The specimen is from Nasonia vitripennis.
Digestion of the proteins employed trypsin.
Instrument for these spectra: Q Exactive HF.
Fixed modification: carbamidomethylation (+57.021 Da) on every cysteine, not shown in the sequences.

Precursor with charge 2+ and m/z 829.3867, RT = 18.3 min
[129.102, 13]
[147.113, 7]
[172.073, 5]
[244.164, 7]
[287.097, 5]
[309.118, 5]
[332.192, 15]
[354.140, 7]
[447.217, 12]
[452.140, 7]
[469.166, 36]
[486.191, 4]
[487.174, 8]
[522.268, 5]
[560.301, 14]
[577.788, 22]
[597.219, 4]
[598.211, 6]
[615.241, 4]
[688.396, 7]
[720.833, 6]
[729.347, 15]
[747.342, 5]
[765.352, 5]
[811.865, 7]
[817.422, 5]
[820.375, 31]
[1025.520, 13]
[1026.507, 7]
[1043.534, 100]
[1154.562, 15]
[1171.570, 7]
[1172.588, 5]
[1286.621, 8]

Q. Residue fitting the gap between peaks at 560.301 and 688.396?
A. They sit 128.095 apart, and that matches lysine (K) (residue mass 128.095).

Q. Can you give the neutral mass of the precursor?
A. The value is 1656.759 Da, the product of (m/z − 1.00728) and 2.

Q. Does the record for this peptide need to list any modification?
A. No, none.

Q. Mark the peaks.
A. {"y1": 147.113, "y3": 332.192, "y4": 447.217, "y5": 560.301, "y6": 688.396, "y9": 1043.534, "y9^2": 522.268, "y11": 1286.621, "y13^2": 729.347, "b5": 487.174, "b6": 615.241, "y1-H2O": 129.102, "y9-H2O": 1025.520, "y9-NH3": 1026.507, "y10-NH3": 1154.562, "y10-NH3^2": 577.788, "y13-NH3^2": 720.833, "b4-H2O": 354.140, "b5-H2O": 469.166, "b6-H2O": 597.219, "b6-NH3": 598.211, "precursor-H2O^2": 820.375, "GN internal": 172.073, "GND internal": 287.097}

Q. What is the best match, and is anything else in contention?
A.
1) EAGNDQPEEKLDNAK [0.99]

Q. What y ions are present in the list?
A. y1, y3, y4, y5, y6, y9, y11 and y13.

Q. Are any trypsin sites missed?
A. Yes, 1: after K10.